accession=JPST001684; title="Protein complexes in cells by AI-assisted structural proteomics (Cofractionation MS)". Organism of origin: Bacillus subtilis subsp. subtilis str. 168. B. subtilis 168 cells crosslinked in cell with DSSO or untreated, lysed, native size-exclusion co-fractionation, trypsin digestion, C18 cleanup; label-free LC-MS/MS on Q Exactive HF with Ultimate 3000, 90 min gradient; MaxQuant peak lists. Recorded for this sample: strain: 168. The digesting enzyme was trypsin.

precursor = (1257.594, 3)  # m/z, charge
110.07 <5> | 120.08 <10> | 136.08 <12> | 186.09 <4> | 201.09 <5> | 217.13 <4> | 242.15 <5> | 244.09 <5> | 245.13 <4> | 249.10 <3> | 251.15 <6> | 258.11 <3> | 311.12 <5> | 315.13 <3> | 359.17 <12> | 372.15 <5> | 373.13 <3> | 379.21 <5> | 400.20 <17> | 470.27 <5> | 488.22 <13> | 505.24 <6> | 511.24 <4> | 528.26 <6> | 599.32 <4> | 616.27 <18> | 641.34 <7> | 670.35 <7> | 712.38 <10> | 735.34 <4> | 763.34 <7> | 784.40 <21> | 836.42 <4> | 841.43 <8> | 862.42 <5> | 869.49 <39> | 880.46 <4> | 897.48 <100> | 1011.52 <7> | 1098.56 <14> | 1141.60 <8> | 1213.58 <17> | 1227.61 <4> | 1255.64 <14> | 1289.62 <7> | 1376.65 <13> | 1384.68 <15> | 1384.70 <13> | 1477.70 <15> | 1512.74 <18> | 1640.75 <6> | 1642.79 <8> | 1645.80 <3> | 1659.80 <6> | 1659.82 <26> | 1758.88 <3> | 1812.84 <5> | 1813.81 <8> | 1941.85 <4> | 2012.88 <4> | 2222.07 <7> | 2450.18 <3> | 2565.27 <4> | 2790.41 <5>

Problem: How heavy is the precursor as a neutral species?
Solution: Applying (m/z − 1.00728) × 3 yields 3769.760 Da.

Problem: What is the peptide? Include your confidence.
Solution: RALEEANLPFNEQFVAEGDYTYDSGLEALQHLM, probability 99%

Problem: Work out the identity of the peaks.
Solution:
110.07 → immonium H
120.08 → immonium F
136.08 → immonium Y
186.09 → int AN
201.09 → int EA
217.13 → int PF-CO
242.15 → int LQ
244.09 → int NE
245.13 → int PF
251.15 → int HL
258.11 → int EQ
315.13 → int EAN
359.17 → int PFN
372.15 → int NEQ
373.13 → int AEGD
379.21 → int LQH
400.20 → y3
470.27 → b4
488.22 → int PFNE
511.24 → y4-NH3
528.26 → y4
599.32 → b5
616.27 → int PFNEQ
641.34 → y5
670.35 → b6
712.38 → y6
763.34 → int PFNEQF
784.40 → b7
841.43 → y7
869.49 → a8
880.46 → b8-NH3
897.48 → b8
1011.52 → y9
1098.56 → y10
1141.60 → b10
1213.58 → y11
1255.64 → b11
1376.65 → y12
1384.68 → b12
1477.70 → y13
1512.74 → b13
1640.75 → y14
1642.79 → b14-NH3
1659.82 → b14
1758.88 → b15
1812.84 → y16
1941.85 → y17
2012.88 → y18